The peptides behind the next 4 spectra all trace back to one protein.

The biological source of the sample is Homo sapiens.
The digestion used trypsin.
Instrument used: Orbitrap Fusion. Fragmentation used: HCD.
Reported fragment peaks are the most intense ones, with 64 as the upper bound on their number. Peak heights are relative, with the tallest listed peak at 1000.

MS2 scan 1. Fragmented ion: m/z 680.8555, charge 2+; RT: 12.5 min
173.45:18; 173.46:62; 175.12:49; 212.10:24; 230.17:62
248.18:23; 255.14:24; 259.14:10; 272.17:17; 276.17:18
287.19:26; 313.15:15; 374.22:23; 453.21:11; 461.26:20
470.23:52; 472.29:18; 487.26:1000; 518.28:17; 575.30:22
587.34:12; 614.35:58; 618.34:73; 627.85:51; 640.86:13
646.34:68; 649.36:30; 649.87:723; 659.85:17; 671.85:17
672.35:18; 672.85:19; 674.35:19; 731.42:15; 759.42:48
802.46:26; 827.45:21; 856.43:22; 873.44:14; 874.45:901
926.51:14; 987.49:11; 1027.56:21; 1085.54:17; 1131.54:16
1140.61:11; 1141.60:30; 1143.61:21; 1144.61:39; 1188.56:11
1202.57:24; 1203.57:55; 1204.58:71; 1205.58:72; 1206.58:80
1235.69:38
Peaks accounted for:
y1 175.12
int PN 212.10
intact tag 230.17
y2-NH3 259.14
y2 276.17
b1 287.19
int PNT 313.15
b2 374.22
b3 461.26
y4-NH3 470.23
y4 487.26
b4 518.28
b5 575.30
a6 618.34
b6 646.34
precursor-H2O++ 671.85
precursor-NH3++ 672.35
precursor-NH3++ isotope 672.85
a7 731.42
b7 759.42
b8-H2O 856.43
b8 874.45
y10 987.49
b10 1085.54
Ranking: {"[+229.1629]-GSSGGALDPNTR": "99%"}

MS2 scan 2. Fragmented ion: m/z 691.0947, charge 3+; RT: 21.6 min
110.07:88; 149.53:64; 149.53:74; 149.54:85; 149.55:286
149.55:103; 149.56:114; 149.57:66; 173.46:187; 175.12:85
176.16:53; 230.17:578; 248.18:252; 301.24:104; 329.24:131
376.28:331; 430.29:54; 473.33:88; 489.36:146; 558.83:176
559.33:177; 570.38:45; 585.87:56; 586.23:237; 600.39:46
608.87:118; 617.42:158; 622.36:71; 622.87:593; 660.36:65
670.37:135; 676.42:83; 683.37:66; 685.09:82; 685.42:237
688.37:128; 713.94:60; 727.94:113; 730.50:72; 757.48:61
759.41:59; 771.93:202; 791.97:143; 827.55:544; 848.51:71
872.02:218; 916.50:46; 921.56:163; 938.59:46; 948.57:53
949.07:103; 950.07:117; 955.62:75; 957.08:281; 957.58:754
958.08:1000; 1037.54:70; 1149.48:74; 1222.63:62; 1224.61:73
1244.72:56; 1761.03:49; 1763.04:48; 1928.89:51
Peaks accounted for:
intact tag 230.17
a1 301.24
b1 329.24
y1 376.28
b2 430.29
y2 489.36
b6++ 558.83
b3 559.33
y3-NH3 600.39
y3 617.42
b7++ 622.87
precursor-H2O+++ 685.09
precursor-NH3+++ 685.42
b4 688.37
b9++ 727.94
y4 730.50
b5 759.41
b10++ 791.97
y5 827.55
b11++ 848.51
y11++ 872.02
y6-NH3 938.59
y6 955.62
b7 1244.72
Ranking: {"[+229.1629]-VTEEAK[+229.1629]QPLQLK[+229.1629]": "99%"}

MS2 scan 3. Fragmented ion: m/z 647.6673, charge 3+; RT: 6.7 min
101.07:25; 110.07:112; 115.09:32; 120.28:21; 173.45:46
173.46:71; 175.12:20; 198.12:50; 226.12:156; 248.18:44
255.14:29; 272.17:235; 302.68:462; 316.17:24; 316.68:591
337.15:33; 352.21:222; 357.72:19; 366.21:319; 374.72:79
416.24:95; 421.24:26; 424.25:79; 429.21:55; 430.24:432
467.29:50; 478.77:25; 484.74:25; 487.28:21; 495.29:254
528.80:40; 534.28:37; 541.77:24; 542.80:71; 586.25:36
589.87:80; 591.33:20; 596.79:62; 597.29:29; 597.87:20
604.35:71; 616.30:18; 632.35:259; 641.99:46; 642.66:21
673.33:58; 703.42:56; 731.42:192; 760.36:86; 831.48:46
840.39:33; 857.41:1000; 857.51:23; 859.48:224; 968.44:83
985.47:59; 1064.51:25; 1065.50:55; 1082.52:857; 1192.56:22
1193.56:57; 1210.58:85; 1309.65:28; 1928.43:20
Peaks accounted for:
immonium Q 101.07
immonium H 110.07
y1 175.12
int QP-CO 198.12
int QP 226.12
y2-NH3 255.14
y2 272.17
b4++ 316.68
b5++ 366.21
b6-H2O++ 421.24
b2 424.25
y8++ 429.21
b6++ 430.24
a3 467.29
b7++ 478.77
b3 495.29
b8-NH3++ 534.28
y10++ 541.77
b8++ 542.80
int PSGSQE 586.25
y11-H2O++ 596.79
a4 604.35
y5 616.30
b4 632.35
precursor-NH3+++ 641.99
y6 673.33
a5 703.42
b5 731.42
y7 760.36
y8-NH3 840.39
y8 857.41
y9-NH3 968.44
y9 985.47
y10-H2O 1064.51
y10-NH3 1065.50
y10 1082.52
y11-H2O 1192.56
y11-NH3 1193.56
y11 1210.58
y12 1309.65
Ranking: {"[+229.1629]-GHAHVQPQPSGSQEPR": "99%"}

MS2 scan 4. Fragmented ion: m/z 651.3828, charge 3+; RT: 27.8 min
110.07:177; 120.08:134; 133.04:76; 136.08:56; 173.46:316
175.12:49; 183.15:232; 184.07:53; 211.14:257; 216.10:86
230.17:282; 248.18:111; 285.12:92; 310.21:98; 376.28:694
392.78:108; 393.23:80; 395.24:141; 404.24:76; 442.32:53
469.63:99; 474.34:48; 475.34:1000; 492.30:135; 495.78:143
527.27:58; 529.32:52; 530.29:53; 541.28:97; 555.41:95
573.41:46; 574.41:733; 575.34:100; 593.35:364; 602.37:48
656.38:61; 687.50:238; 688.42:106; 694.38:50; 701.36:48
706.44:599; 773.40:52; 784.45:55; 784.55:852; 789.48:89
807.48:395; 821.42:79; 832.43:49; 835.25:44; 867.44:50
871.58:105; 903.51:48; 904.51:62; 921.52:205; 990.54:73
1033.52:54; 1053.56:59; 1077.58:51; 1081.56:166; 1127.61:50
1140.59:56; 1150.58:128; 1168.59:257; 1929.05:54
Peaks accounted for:
immonium C(cam) 133.04
immonium Y 136.08
int PL-CO 183.15
int PL 211.14
int TN 216.10
intact tag 230.17
int PLV 310.21
y1 376.28
y5++ 392.78
b1 393.23
y2 475.34
b2 492.30
y3 574.41
b3-H2O 575.34
b3 593.35
y4 687.50
b4-H2O 688.42
b4 706.44
y5 784.55
b5-H2O 789.48
b5 807.48
y6 871.58
b6-H2O 903.51
b6 921.52
a7 1053.56
b7 1081.56
a8 1140.59
b8-H2O 1150.58
b8 1168.59
Ranking: {"[+229.1629]-YVTITNC[+57.0215]SPLVVK[+229.1629]": "99%"}

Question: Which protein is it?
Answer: Hydrocephalus-inducing protein homolog (HYDIN, Q4G0P3).